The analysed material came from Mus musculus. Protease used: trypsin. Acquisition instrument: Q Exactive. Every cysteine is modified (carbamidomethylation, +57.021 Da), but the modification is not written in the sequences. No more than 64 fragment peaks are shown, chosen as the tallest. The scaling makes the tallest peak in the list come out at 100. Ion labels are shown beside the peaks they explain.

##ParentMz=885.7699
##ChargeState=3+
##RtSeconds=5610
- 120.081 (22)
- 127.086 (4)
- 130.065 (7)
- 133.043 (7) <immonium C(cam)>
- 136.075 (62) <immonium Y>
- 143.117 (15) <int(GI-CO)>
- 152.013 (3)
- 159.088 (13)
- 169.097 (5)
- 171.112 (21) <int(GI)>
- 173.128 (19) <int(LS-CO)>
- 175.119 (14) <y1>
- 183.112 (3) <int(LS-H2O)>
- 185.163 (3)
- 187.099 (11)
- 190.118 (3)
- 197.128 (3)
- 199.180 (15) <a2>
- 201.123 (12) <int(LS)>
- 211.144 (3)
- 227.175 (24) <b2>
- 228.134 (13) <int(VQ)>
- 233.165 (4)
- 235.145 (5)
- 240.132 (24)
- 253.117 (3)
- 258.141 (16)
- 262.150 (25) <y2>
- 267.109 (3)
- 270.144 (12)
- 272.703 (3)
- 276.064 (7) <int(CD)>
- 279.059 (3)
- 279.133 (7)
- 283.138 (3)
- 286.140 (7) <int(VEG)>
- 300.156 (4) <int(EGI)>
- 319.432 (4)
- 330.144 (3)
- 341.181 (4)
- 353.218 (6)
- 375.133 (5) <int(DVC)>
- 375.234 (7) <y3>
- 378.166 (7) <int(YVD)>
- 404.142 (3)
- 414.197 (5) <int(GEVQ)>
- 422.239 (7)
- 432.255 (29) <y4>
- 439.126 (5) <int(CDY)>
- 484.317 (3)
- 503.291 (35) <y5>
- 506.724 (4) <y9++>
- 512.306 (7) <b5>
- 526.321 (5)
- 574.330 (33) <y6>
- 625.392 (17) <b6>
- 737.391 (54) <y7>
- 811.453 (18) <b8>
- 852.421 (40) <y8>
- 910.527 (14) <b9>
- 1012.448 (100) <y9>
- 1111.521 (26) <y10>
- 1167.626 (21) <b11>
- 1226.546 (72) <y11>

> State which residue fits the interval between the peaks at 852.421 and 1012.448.
A residue mass of 160.031, that of cysteine (C) with carbamidomethylation, matches the observed gap of 160.027.

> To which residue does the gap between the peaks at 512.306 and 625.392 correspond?
The difference is 113.086, which corresponds to leucine or isoleucine (L/I), residue mass 113.084.

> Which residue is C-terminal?
Arginine, i.e. R.

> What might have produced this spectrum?
ILVEGIGEVQEYVDVCDYAAGLSR 0.99

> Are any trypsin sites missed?
Count: 0.

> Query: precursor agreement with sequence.
The m/z should be 885.7705 in theory, so the error is -0.7 ppm.